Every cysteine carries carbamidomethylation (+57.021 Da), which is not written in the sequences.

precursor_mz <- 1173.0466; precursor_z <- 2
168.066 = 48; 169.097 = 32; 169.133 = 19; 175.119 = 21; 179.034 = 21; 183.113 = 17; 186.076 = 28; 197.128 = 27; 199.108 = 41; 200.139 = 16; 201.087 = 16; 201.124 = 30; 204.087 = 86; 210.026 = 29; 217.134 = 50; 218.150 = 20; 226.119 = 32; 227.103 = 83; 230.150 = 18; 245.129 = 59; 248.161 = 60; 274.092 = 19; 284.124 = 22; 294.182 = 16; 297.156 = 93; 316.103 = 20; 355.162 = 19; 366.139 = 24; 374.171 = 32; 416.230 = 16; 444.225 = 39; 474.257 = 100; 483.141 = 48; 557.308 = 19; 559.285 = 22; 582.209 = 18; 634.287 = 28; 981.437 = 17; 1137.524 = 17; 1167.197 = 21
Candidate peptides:
1. FPQ(deam)PAQFIYDGVAEFCPETK (85%)
2. something else (15%)
Chemical formula: C109H153N23O33S
Precursor error: +2.8 ppm
Share of listed intensity explained: 40%
Backbone bonds with an ion: 7 of 19
Observed mass: 2344.079 Da
Interpreted peaks:
* 248.161 = y(2)
* 474.257 = y(4)
* 634.287 = y(5)
* 981.437 = y(8)
* 1137.524 = y(10)
* 245.129 = b(2)
* 374.171 = b(3)
* 230.150 = y(2)-18
* 217.134 = a(2)
* 297.156 = int(PAQ)
* 444.225 = int(PAQF)
* 557.308 = int(PAQFI)

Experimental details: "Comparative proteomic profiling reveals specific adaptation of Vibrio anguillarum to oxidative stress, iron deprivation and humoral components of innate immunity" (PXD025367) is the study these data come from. Sample conditions: organism: Vibrio anguillarum. Proteolytic enzyme: trypsin. Fragmentation: HCD; instrument: Q Exactive.